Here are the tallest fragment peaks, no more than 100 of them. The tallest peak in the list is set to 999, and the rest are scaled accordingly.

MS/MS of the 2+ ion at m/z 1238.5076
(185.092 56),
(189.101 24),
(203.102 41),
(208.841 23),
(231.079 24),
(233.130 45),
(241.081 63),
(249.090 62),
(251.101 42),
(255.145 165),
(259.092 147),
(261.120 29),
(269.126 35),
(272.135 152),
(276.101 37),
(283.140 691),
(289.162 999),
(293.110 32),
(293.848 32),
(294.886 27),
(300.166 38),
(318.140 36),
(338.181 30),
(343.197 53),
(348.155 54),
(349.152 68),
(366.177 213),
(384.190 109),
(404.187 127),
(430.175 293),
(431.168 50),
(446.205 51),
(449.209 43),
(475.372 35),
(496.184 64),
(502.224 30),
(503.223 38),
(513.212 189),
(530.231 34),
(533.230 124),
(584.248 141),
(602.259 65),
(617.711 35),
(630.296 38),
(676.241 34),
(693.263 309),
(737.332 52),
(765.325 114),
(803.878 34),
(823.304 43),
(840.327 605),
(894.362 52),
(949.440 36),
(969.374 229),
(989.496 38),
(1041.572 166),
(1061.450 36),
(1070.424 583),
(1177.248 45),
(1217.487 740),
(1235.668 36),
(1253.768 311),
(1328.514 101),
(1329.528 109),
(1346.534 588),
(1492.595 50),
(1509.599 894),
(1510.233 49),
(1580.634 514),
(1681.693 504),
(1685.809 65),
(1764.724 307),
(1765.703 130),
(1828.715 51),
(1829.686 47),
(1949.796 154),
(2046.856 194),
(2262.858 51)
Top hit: TTYPGQM(ox)TAYEFTEFC(cam)EDNR
Probability correct: 99%
Modifications: oxidation on M7 and carbamidomethylation on C16
Elemental formula: C106H150N26O39S2
Matched intensity: 74%
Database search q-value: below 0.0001
From protein: I/6 autoantigen-like protein (LMXM_22_1460, E9AVX8)
Species: Leishmania mexicana
Order not fixed by the main ion series: Y3-Q6, N19-R20
Assigned peaks:
* 289.162 = y2+
* 404.187 = y3+
* 533.230 = y4+
* 693.263 = y5+
* 840.327 = y6+
* 969.374 = y7+
* 1070.424 = y8+
* 1217.487 = y9+
* 1346.534 = y10+
* 1509.599 = y11+
* 1580.634 = y12+
* 1681.693 = y13+
* 1828.715 = y14+
* 203.102 = b2+
* 272.135 = y2-NH3+
* 676.241 = y5-NH3+
* 823.304 = y6-NH3+
* 1328.514 = y10-H2O+
* 1764.724 = y14-CH4SO+
* 1949.796 = y16-CH4SO+
* 2046.856 = y17-CH4SO+
* 185.092 = b2-H2O+
* 348.155 = b3-H2O+
* 502.224 = b5-H2O+
* 630.296 = b6-H2O+
* 231.079 = internal M(ox)T-H2O
* 249.090 = internal M(ox)T
* 276.101 = internal QM(ox)
* 283.140 = internal PGQ
* 430.175 = internal PGQM(ox)
* 446.205 = internal YPGQ
* 602.259 = internal PGQM(ox)TA
* 1329.528 = y10-H2O+ 13C

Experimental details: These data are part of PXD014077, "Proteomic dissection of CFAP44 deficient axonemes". Species: Leishmania mexicana MHOM/GT/2001/U1103. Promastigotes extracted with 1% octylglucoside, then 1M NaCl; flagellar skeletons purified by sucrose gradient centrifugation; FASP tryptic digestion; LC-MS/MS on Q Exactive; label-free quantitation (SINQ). Recorded for this sample: strain: MHOM/GT/2001/U1103 Cas9 T7; material: flagellar skeletons (axonemes) of promastigotes; genotype: parental (Cas9 T7); extract: detergent- and salt-insoluble flagellar skeleton fraction. Protease for the digest: trypsin. Data were collected with HCD fragmentation on Q Exactive.